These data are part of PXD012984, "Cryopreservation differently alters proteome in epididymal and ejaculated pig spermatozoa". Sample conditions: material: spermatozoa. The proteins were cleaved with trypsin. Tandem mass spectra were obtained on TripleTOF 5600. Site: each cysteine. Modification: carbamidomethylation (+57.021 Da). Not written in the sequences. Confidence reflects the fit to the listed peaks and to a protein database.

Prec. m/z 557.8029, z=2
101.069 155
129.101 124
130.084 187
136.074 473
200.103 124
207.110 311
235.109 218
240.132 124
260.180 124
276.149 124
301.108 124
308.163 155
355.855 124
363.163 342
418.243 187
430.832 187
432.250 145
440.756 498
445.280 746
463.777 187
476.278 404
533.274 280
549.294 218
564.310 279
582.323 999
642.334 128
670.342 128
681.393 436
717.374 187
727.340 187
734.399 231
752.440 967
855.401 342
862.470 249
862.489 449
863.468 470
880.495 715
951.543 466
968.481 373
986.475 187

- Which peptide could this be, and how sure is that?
  YAQAVHGQLK
ID confidence: secure

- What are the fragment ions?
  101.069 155 ?
129.101 124 y1-H2O
130.084 187 y1-NH3
136.074 473 imm. Y
200.103 124 int. AQ
207.110 311 a2
235.109 218 b2
240.132 124 ?
260.180 124 ?
276.149 124 ?
301.108 124 ?
308.163 155 ?
355.855 124 ?
363.163 342 b3
418.243 187 ?
430.832 187 ?
432.250 145 ?
440.756 498 y8(2+)
445.280 746 y4
463.777 187 ?
476.278 404 y9(2+)
533.274 280 b5
549.294 218 precursor-NH3(2+)
564.310 279 ?
582.323 999 ?
642.334 128 a6
670.342 128 b6
681.393 436 y6
717.374 187 ?
727.340 187 b7
734.399 231 ?
752.440 967 y7
855.401 342 b8
862.470 249 ?
862.489 449 ?
863.468 470 y8-NH3
880.495 715 y8
951.543 466 y9
968.481 373 b9
986.475 187 ?

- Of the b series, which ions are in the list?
  b2, b3, b5, b6, b7, b8 and b9.

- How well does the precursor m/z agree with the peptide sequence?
  The m/z should be 557.8038 in theory, so the error is -1.7 ppm.

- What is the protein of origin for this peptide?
  IQ domain-containing protein N (A0A8D0XMN2), residues 441 to 450; it is shared, with other genes numbering 8.